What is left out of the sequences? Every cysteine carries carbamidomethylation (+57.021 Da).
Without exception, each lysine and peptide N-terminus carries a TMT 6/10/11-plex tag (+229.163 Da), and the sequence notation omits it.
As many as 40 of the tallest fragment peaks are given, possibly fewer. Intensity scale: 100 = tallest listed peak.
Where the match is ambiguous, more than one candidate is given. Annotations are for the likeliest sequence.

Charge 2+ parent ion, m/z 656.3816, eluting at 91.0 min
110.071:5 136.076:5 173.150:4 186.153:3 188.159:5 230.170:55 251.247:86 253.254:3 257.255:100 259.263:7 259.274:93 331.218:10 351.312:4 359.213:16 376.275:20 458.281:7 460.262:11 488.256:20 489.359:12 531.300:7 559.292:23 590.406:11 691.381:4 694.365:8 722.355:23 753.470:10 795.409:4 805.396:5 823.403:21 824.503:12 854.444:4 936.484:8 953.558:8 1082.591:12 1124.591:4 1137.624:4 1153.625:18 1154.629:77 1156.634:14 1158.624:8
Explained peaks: imm Y 136.076, tag ion 230.170, a1 331.218, b1 359.213, y1 376.275, a2 460.262, b2 488.256, y2 489.359, a3 531.300, b3 559.292, y3 590.406, b4 722.355, y4 753.470, a5 795.409, b5-H2O 805.396, b5 823.403, y5 824.503, b6 936.484, y6 953.558
Best hit: EEAYTLK, very high
Mods: only the fixed ones
Elemental formula: C54[13C]8H100N10[15N]2O18
Calculated monoisotopic mass: 1310.7488 Da
Cleavages seen: 6 of 6
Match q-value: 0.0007
Order not shown by the fragments: none

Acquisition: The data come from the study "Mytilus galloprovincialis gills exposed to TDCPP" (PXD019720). Biological source: Mytilus galloprovincialis. Recorded for this sample: run type: fraction series; material: gills; mixed conditions: control, solvent control (acetone) and TDCPP 10 µg/L at 7 and 28 days; extract: high pH reversed-phase peptide fraction; fraction: fraction 3. Digestion enzyme: trypsin. Data were collected on LTQ Orbitrap Elite.